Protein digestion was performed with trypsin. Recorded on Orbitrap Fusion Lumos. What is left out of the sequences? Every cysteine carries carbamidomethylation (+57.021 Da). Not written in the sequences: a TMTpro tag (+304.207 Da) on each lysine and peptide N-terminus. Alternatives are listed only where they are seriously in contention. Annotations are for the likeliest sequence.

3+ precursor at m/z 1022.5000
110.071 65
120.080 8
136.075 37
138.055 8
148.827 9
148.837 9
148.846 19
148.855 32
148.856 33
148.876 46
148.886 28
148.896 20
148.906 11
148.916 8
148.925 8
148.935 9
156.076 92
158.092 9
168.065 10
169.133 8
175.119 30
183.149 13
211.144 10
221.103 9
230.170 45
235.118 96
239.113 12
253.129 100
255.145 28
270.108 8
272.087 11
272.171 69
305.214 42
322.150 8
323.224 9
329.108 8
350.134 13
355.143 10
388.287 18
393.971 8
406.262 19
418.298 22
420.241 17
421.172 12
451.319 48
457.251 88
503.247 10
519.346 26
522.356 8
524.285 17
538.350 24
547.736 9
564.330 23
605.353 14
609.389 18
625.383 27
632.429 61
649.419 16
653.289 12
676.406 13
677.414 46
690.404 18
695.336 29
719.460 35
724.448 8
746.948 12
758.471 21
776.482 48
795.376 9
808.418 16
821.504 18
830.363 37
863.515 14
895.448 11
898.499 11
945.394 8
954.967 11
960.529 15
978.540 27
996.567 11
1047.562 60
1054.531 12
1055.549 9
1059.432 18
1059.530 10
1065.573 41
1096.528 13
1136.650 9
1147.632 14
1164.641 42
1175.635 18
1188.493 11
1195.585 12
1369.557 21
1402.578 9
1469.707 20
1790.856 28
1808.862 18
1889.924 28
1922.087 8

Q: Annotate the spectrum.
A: 175.119 y1 | 272.171 y2 | 457.251 y4 | 830.363 y7 | 945.394 y8 | 1059.432 y9 | 1402.578 y13 | 418.298 b1 | 519.346 b2 | 632.429 b3 | 719.460 b4 | 776.482 b5 | 863.515 b6 | 978.540 b7 | 1065.573 b8 | 1164.641 b9 | 158.092 y1-NH3 | 255.145 y2-NH3 | 758.471 b5-H2O | 960.529 b7-H2O | 1047.562 b8-H2O | 1136.650 a9 | 305.214 cleaved tag

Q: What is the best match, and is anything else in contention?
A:
1) LTLSGSDSVILGDTTNGANDEEDGQPR	firm

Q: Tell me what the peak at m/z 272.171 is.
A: The ion at m/z 272.171 is y2, corresponding to the last 2 residues (PR), charge 1+.

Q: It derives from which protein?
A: Serine incorporator 3 (Serinc3, Q9QZI9), residues 364 to 390.

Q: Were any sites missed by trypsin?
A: Missed cleavages: none.